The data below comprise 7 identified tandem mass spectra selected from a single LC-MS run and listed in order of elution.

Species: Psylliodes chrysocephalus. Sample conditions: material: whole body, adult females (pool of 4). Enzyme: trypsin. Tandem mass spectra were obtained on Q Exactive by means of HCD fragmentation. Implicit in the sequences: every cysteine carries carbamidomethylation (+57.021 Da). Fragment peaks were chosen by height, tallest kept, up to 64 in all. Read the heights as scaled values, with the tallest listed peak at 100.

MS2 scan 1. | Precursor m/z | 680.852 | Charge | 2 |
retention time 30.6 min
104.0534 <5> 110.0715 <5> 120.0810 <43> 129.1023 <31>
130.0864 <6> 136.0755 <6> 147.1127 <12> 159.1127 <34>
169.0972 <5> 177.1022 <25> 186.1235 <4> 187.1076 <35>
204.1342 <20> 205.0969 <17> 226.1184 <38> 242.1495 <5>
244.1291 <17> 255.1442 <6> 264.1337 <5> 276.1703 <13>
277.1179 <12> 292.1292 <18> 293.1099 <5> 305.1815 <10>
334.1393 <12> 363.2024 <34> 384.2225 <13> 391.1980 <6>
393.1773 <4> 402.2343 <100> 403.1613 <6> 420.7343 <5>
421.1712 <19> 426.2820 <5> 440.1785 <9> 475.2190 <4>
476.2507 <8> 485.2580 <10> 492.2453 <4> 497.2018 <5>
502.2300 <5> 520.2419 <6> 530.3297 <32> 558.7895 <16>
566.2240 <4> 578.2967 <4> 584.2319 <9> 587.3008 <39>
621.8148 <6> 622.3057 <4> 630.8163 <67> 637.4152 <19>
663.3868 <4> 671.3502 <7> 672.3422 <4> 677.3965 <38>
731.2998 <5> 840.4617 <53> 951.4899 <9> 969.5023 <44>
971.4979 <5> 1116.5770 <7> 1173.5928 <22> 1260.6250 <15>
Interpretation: VSGFEYFKPTGK isolated at M+1, 0.99
Elemental formula: C65H94N14O18
Source protein: NADH dehydrogenase [ubiquinone] 1 beta subcomplex subunit 4 (PSYICH_LOCUS10066, A0A9P0CWG0)
Annotated peaks: y4 at 402.2343, y11^2 at 630.8163, y7 at 840.4617, y8 at 969.5023, imm. F at 120.0810, y10^2 at 587.3008, b3-H2O at 226.1184, y6 at 677.3965, b2 at 187.1076, a2 at 159.1127, a4 at 363.2024, y5 at 530.3297, y1-H2O at 129.1023, int GF-CO at 177.1022, y10 at 1173.5928, y2 at 204.1342, int SGFE at 421.1712, int SGF at 292.1292, b3 at 244.1291, int GF at 205.0969, y9^2 at 558.7895, y11 at 1260.6250, int FK at 276.1703, y4-H2O at 384.2225, y1 at 147.1127, int FE at 277.1179, int GFE at 334.1393, y3 at 305.1815, y8^2 at 485.2580, y8-H2O at 951.4899, int FEY at 440.1785, y8-H2O^2 at 476.2507, y9 at 1116.5770, prec-H2O^2 at 671.3502, b4 at 391.1980, y1-NH3 at 130.0864, imm. Y at 136.0755, b5 at 520.2419, y11-H2O^2 at 621.8148, b2-H2O at 169.0972, y7^2 at 420.7343, b5-H2O at 502.2300, int GFEY at 497.2018, a5 at 492.2453, y11-NH3^2 at 622.3057, y10-H2O^2 at 578.2967, y2-H2O at 186.1235

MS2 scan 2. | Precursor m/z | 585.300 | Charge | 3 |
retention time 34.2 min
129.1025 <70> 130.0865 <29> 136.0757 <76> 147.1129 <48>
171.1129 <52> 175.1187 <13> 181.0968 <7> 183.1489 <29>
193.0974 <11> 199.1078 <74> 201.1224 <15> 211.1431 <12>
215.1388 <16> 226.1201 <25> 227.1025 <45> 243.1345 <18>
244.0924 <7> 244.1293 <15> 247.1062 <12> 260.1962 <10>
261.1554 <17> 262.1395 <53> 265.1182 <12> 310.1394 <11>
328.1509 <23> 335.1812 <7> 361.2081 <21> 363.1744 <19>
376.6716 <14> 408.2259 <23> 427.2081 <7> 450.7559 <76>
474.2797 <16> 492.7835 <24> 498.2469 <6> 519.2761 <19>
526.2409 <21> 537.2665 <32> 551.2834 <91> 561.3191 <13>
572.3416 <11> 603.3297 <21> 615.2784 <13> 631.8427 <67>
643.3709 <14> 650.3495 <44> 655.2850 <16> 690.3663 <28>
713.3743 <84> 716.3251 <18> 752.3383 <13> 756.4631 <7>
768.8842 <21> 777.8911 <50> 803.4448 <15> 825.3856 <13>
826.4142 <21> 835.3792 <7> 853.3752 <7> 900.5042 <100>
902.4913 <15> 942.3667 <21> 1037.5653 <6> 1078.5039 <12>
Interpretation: TPEYGPAHPIESIVDK isolated at M+1, 0.99
Elemental formula: C79H121N19O26
Source protein: Inorganic pyrophosphatase (PSYICH_LOCUS2874, A0A9P0CF18)
Annotated peaks: y8 at 900.5042, y15^3 at 551.2834, y13^2 at 713.3743, y8^2 at 450.7559, imm. Y at 136.0757, b2 at 199.1078, y1-H2O at 129.1025, y12^2 at 631.8427, y2 at 262.1395, a2 at 171.1129, y14^2 at 777.8911, y1 at 147.1129, int PE at 227.1025, int PI-CO at 183.1489, y1-NH3 at 130.0865, y6 at 690.3663, int GPA at 226.1201, b3 at 328.1509, y11^2 at 603.3297, y3 at 361.2081, y15^2 at 826.4142, y14-H2O^2 at 768.8842, int GPAH at 363.1744, b7 at 716.3251, int IE at 243.1345, int IE-CO at 215.1388, y7 at 803.4448, y2-H2O at 244.1293, int SI at 201.1224, y5 at 561.3191, int PEYGPA at 615.2784, a8 at 825.3856, int PI at 211.1431, b3-H2O at 310.1394, b8 at 853.3752, b2-H2O at 181.0968, b8-H2O at 835.3792, y9 at 1037.5653

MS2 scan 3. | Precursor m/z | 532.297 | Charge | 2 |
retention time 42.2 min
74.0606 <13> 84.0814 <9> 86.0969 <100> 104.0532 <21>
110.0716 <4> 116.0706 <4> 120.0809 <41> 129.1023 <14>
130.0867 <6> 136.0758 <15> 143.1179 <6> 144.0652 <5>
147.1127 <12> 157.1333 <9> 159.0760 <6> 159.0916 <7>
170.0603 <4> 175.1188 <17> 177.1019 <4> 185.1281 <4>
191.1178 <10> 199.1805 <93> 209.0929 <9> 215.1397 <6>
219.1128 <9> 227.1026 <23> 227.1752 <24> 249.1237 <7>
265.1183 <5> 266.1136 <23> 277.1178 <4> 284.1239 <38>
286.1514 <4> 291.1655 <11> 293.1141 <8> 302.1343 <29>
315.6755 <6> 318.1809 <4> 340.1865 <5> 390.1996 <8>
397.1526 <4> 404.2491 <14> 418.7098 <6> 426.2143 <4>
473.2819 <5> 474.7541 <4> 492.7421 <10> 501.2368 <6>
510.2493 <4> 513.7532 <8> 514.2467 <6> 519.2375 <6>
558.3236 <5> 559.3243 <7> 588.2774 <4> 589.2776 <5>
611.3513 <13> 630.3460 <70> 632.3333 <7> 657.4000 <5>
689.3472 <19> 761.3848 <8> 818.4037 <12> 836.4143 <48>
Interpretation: LIFGLENEK isolated at M+1, 0.99
Elemental formula: C49H79N11O15
Source protein: Uncharacterized protein (PSYICH_LOCUS438, A0A9P0CI15)
Annotated peaks: imm. L/I at 86.0969, a2 at 199.1805, y7 at 836.4143, imm. F at 120.0809, b2 at 227.1752, y6 at 689.3472, y1-H2O at 129.1023, y1 at 147.1127, y7-H2O at 818.4037, imm. K-NH3 at 84.0814, y3 at 390.1996, y5 at 632.3333, y4 at 519.2375, y4-H2O at 501.2368, y7^2 at 418.7098, y1-NH3 at 130.0867, int IFG at 318.1809

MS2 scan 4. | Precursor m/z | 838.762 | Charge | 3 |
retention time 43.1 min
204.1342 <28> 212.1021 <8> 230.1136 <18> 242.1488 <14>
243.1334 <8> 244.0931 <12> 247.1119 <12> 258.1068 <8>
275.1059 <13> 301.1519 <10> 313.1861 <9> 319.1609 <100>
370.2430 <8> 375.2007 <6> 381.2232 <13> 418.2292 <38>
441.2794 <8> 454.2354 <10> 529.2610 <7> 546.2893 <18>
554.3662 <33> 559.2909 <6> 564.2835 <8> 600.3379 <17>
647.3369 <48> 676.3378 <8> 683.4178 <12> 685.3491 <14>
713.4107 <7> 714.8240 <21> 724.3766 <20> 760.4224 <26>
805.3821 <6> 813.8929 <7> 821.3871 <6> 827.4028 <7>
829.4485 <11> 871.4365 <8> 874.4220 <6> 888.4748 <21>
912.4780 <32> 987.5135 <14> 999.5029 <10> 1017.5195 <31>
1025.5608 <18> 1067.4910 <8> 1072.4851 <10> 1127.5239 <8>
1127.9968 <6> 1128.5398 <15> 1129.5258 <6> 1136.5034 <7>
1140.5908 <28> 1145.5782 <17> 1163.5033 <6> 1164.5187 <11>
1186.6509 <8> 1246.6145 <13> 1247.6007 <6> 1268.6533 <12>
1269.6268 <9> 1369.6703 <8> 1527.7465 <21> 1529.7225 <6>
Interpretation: KIQAIENDLDQTQEQLTQVN[Deamidated]GK, 0.99
Elemental formula: C105H176N30O41
Source protein: Tropomyosin (PSYICH_LOCUS13789, A0A9P0GLQ4)
Annotated peaks: y3 at 319.1609, y6 at 647.3369, y4 at 418.2292, b5 at 554.3662, b8 at 912.4780, y9 at 1017.5195, b10 at 1140.5908, y2 at 204.1342, y7 at 760.4224, y8 at 888.4748, y5 at 546.2893, b9 at 1025.5608, int QT at 230.1136, y10 at 1145.5782, y10-NH3 at 1128.5398, int IQ at 242.1488, b12^2 at 685.3491, y11 at 1246.6145, int EN at 244.0931, b11 at 1268.6533, b6 at 683.4178, y9-H2O at 999.5029, y3-H2O at 301.1519, int IQA at 313.1861, b3 at 370.2430, b4 at 441.2794, b12-H2O^2 at 676.3378, y10-H2O^2 at 564.2835, int QT-H2O at 212.1021, int IE at 243.1334, y8-NH3 at 871.4365, int QE at 258.1068, b14^2 at 813.8929, y5-NH3 at 529.2610, b14-NH3^2 at 805.3821

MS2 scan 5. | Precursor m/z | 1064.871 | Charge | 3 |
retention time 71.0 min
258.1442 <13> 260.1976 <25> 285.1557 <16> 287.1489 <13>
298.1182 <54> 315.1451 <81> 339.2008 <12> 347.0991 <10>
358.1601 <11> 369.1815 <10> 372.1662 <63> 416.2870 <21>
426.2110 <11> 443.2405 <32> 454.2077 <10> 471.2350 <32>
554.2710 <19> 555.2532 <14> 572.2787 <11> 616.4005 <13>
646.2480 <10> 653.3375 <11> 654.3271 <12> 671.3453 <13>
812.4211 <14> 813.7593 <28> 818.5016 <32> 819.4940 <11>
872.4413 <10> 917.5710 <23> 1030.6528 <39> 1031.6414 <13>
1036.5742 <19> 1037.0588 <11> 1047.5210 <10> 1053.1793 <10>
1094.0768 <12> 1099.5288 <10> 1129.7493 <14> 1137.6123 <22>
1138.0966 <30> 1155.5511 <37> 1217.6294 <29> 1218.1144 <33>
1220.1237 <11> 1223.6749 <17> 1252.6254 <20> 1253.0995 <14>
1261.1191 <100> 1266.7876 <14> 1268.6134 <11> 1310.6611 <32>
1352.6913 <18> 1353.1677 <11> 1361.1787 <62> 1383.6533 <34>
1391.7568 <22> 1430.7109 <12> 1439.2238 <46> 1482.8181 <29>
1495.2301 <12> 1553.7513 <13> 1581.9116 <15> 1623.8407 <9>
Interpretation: WQGVTVSCSDNTQFVTDHVIVTTSLGVLK isolated at M+1, 0.99
Elemental formula: C140H223N37O46S
Source protein: Amine oxidase (PSYICH_LOCUS12640, A0A9P0GFJ3)
Annotated peaks: y23^2 at 1261.1191, b2 at 315.1451, b3 at 372.1662, y25^2 at 1361.1787, b2-NH3 at 298.1182, y27^2 at 1439.2238, y10 at 1030.6528, y8 at 818.5016, y24^2 at 1310.6611, b4 at 471.2350, a4 at 443.2405, y22^2 at 1217.6294, y2 at 260.1976, y9 at 917.5710, y21^2 at 1137.6123, y4 at 416.2870, y23-NH3^2 at 1252.6254, y19^2 at 1036.5742, b5-H2O at 554.2710, y25-NH3^2 at 1352.6913, int QGV at 285.1557, y15 at 1581.9116, y12 at 1266.7876, b5-NH3 at 555.2532, b6 at 671.3453, int GVT at 258.1442, y6 at 616.4005, a2 at 287.1489, y27-NH3^2 at 1430.7109, y20^2 at 1094.0768, b6-NH3 at 654.3271, b5 at 572.2787, b6-H2O at 653.3375, b4-NH3 at 454.2077

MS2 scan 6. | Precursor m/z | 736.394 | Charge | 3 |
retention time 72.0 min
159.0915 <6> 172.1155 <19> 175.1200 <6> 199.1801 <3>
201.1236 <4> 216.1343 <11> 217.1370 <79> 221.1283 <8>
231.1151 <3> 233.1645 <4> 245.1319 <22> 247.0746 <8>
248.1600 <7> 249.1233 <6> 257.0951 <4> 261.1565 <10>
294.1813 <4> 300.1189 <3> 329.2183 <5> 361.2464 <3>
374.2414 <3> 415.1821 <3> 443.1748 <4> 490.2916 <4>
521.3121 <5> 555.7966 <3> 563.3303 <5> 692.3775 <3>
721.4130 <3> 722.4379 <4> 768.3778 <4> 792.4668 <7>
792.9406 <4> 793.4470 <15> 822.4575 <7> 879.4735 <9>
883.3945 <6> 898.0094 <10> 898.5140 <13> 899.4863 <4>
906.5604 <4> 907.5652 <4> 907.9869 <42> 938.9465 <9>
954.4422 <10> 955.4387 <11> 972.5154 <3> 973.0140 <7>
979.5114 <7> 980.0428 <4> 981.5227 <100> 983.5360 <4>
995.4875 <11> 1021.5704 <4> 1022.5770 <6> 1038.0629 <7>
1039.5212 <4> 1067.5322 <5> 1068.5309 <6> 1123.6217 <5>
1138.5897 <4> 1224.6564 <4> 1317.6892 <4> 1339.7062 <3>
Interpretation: MIFGNGLRPQIWTEFIQR isolated at M+1, 0.99
Elemental formula: C102H156N28O25S
Source protein: long-chain-fatty-acid--CoA ligase (PSYICH_LOCUS8477, A0A9P0D1U8)
Annotated peaks: y16^2 at 981.5227, a2 at 217.1370, y15^2 at 907.9869, b2 at 245.1319, y14^2 at 879.4735, y13^2 at 822.4575, y17^2 at 1038.0629, y7 at 979.5114, y16-NH3^2 at 973.0140, imm. W at 159.0915, y1 at 175.1200, y4 at 563.3303, y10 at 1317.6892, y15-NH3^2 at 899.4863, y5 at 692.3775, y16-H2O^2 at 972.5154

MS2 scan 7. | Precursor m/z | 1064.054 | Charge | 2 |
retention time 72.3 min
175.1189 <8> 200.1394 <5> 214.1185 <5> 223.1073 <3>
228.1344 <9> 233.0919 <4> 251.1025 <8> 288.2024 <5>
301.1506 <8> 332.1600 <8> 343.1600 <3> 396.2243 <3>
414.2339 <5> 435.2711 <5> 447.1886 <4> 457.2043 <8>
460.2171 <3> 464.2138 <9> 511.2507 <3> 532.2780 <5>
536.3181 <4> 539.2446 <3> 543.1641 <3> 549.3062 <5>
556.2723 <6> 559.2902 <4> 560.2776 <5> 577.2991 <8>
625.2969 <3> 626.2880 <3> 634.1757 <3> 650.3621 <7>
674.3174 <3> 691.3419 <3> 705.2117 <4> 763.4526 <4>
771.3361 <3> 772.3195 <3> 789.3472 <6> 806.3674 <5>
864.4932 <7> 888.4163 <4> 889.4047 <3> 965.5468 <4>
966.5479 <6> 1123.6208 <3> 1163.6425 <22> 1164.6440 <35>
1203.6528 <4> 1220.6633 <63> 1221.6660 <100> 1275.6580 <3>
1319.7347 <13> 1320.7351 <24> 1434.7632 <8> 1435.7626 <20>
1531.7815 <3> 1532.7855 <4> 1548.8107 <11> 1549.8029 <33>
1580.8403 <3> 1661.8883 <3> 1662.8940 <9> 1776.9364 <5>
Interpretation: YSVNLNDVGPTTTLNTFLR isolated at M+2, 0.99
Elemental formula: C94H149N25O31
Source protein: Indole-3-acetaldehyde oxidase (PSYICH_LOCUS2280, A0A9P0CKE7)
Annotated peaks: y11 isotope at 1221.6660, y11 at 1220.6633, y10 isotope at 1164.6440, y14 isotope at 1549.8029, y12 isotope at 1320.7351, y10 at 1163.6425, y13 isotope at 1435.7626, y12 at 1319.7347, y14 at 1548.8107, b4 at 464.2138, y15 isotope at 1662.8940, int NL at 228.1344, b2 at 251.1025, int SVN at 301.1506, b3-H2O at 332.1600, b5 at 577.2991, int NLND at 457.2043, y1 at 175.1189, y13 at 1434.7632, y5 at 650.3621, y7 at 864.4932, b7-NH3 at 789.3472, y8 isotope at 966.5479, int VN at 214.1185, b7 at 806.3674, int SVNL at 414.2339, int NL-CO at 200.1394, y2 at 288.2024, a5 at 549.3062, y3 at 435.2711, b2-H2O at 233.0919, y6 at 763.4526, y8 at 965.5468, b4-NH3 at 447.1886, y14-NH3 isotope at 1532.7855, b5-H2O at 559.2902, y4 at 536.3181, b8-NH3 at 888.4163, y15 at 1661.8883, b6 at 691.3419, a2 at 223.1073, b6-NH3 at 674.3174, int LND at 343.1600, y14-NH3 at 1531.7815